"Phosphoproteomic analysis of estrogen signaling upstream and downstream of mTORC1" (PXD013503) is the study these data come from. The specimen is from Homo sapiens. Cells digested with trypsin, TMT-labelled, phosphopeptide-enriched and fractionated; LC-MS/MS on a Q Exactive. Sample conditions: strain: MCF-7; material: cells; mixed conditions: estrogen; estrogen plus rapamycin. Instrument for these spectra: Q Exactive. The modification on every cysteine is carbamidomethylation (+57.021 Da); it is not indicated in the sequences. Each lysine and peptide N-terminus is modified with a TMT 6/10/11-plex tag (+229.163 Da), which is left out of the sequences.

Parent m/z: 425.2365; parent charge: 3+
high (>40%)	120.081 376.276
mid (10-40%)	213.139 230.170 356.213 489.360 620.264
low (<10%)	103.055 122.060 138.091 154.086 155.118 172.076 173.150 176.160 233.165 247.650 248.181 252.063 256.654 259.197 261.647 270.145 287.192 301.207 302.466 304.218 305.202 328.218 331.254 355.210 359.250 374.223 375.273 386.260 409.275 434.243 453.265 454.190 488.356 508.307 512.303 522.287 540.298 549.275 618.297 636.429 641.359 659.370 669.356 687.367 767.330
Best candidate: GS[Phospho]PSFLK
Reliability: 99%
PTMs: phosphorylation on S2; Elemental formula: C50[13C]8H95N10[15N]2O17P; Calculated monoisotopic mass: 1272.6885 Da; Intensity explained: 75%; Bonds covered: 5 of 6; Protein's organism: Homo sapiens; Residues the ladder does not order: P3-S4
What each peak is:
120.081 F immonium
230.170 tag ion
259.197 a1
287.192 b1
356.213 b2-H3PO4
359.250 y1-NH3
376.276 y1
453.265 b3-H3PO4
454.190 b2
489.360 y2
540.298 b4-H3PO4
620.264 b4-H2O
636.429 y3
687.367 b5-H3PO4
767.330 b5-H2O